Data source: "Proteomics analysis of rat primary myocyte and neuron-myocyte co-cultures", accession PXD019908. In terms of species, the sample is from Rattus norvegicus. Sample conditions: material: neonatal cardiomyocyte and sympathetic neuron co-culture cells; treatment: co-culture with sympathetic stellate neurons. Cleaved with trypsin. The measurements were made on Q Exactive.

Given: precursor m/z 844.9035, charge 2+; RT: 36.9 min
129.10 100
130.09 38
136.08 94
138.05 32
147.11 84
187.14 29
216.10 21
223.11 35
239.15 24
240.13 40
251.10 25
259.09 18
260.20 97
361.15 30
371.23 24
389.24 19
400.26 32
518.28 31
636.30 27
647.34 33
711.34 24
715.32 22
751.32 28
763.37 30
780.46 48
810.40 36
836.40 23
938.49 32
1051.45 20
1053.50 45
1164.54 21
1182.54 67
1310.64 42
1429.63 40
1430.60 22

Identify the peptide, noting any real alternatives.
YSQKEDKYEEEIK (high)

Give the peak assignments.
129.10: y1-H2O, 130.09: y1-NH3, 136.08: immonium Y, 147.11: y1, 216.10: internal-SQ, 223.11: a2, 251.10: b2, 259.09: internal-EE, 260.20: y2, 361.15: b3-H2O, 371.23: y3-H2O, 389.24: y3, 518.28: y4, 636.30: b5, 711.34: y11-NH3++, 715.32: b11++, 751.32: b6, 763.37: y12++, 810.40: y6, 836.40: precursor-NH3++, 938.49: y7, 1053.50: y8, 1164.54: y9-H2O, 1182.54: y9, 1310.64: y10, 1429.63: b11

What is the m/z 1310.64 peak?
Peak at m/z 1310.64, assigned y10: the last 10 residues (KEDKYEEEIK), charge 1+.

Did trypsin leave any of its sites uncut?
Yes; the enzyme missed 2, after K4 and K7.

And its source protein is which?
Tropomyosin alpha-3 chain (Tpm3, Q63610), residues 178 to 190; the same sequence is also encoded elsewhere (other genes: 2).

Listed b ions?
b2, b5, b6 and b11.